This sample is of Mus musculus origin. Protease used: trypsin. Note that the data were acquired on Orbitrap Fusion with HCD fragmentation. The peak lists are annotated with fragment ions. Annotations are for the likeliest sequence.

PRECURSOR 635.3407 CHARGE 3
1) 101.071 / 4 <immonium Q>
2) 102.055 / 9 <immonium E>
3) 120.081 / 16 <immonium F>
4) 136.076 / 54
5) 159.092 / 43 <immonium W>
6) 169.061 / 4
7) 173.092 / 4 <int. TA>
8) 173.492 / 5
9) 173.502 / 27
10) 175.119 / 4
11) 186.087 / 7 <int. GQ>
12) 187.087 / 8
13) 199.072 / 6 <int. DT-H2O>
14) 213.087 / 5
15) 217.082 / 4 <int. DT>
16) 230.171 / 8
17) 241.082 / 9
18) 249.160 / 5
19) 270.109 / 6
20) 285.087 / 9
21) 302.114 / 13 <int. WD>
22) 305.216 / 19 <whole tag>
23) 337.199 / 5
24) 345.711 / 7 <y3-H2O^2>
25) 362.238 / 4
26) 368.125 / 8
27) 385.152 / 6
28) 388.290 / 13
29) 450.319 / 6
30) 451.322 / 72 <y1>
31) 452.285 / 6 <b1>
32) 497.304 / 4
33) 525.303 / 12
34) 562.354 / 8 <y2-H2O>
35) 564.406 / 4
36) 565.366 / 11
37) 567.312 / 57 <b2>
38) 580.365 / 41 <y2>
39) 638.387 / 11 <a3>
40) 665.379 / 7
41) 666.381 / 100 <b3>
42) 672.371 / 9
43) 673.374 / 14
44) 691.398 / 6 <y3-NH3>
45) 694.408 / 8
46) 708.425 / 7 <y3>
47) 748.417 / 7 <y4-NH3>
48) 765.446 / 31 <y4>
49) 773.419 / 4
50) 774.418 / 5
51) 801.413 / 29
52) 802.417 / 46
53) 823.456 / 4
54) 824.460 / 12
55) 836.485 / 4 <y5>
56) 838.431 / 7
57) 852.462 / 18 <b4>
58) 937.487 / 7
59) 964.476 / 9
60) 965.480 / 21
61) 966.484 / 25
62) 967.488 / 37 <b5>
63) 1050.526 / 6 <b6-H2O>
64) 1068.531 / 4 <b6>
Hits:
#1 (tmtpro)-FN(deam)VWDTAGQEK(tmtpro) | 99%
Modifications: a TMTpro tag on the N-terminus, deamidation on N2 and a TMTpro tag on K11
Bonds covered: 10 of 10
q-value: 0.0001
Precursor neutral mass: 1903.000 Da
Residues whose order the peaks leave open: none